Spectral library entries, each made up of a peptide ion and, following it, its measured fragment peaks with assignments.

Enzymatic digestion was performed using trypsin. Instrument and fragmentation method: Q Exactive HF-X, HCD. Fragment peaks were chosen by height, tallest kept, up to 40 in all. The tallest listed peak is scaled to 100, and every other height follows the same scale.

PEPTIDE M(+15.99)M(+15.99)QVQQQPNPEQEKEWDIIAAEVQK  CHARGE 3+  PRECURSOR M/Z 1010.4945
112.287(17)
129.104(15) = y1-H2O
214.055(12)
258.149(14) = y2-NH3
275.175(15) = y2
295.081(47) = b2
300.935(20)
331.238(17)
359.141(22) = b3-CH4SO
374.244(15) = y3
423.142(35) = b3
494.215(15) = a4
503.292(13) = y4
522.210(50) = b4
566.301(32)
574.325(15) = y5
634.282(12)
645.364(28) = y6
650.267(16) = b5
679.387(19)
680.389(23)
758.450(16) = y7
778.326(16) = b6
793.474(11)
871.530(13) = y8
897.540(12)
906.390(26) = b7
957.000(50) = y16++
986.569(13) = y9
992.622(23)
1062.546(100) = y18++
1117.554(15)
1118.067(31) = y19-NH3++
1172.647(17) = y10
1182.095(21) = y20-NH3++
1246.126(30) = y21-NH3++
1254.640(19) = y21++
1301.690(13) = y11
1304.170(20) = y22++
1368.697(15)
Match confidence: 99%

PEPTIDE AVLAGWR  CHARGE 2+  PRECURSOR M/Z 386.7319
120.082(22)
129.104(13)
130.067(3)
130.088(8)
132.083(7)
136.077(7)
139.023(4)
143.120(90) = a2
147.115(13)
157.136(11) = int LA-CO
159.094(19) = immonium W
170.062(25)
171.115(41) = b2
175.121(15) = y1
185.131(8) = int LA
185.167(5)
199.183(5)
209.131(6)
215.142(9)
243.137(5)
244.112(3) = int GW
255.156(3)
277.121(5)
284.201(8) = b3
289.135(4)
301.678(4) = y5++
310.180(14)
378.178(8)
401.198(3) = y3-NH3
418.225(32) = y3
421.213(4)
474.341(4)
484.804(10)
489.263(59) = y4
529.389(10)
545.307(6)
586.293(10)
602.348(100) = y5
626.251(4)
658.430(6)
Match confidence: 95%

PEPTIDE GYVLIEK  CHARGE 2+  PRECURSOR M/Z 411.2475
120.082(9)
129.104(16) = y1-H2O
130.067(3)
130.088(10) = y1-NH3
132.083(5)
136.077(51) = immonium Y
147.115(23) = y1
159.094(12)
170.062(12)
185.167(8) = int VL-CO
190.071(3)
193.100(100) = a2
197.131(3)
199.183(8) = int LI-CO
200.144(3)
213.162(14) = int VL
215.142(4) = int IE-CO
218.153(6)
221.095(28) = b2
227.178(6) = int LI
235.147(3)
240.137(5)
243.136(5) = int IE
255.152(8)
258.148(18) = y2-H2O
272.179(12)
276.159(24) = y2
289.191(4)
303.156(4)
320.164(6) = b3
326.248(5) = int VLI
362.744(6)
368.085(3)
389.244(23) = y3
390.242(7)
473.278(4)
502.330(32) = y4
521.282(11)
601.399(40) = y5
634.366(7)
Match confidence: 99%

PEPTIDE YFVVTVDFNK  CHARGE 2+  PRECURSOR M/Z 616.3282
120.082(42) = immonium F
129.104(14) = y1-H2O
130.088(3) = y1-NH3
136.077(69) = immonium Y
143.119(4)
147.115(7) = y1
171.151(9) = int VV-CO
173.131(4) = int VT-CO
175.121(2)
199.147(5) = int VV
199.183(3)
201.126(8) = int VT
219.152(12) = int FV-CO
226.122(4)
230.081(2)
244.133(3) = y2-NH3
247.147(7) = int FV
261.159(13) = y2
282.185(4) = int VVT-H2O
283.148(100) = a2
300.196(3) = int VVT
300.928(5)
311.143(72) = b2
316.155(6) = int TVD
362.173(3) = int VDF
406.236(2)
408.229(14) = y3
410.213(14) = b3
415.224(4) = int VTVD
463.229(2)
506.236(2) = y4-NH3
523.257(15) = y4
598.356(2)
622.327(9) = y5
723.377(32) = y6
822.446(34) = y7
905.439(3)
921.515(34) = y8
933.460(3)
1068.587(5) = y9
Match confidence: 99%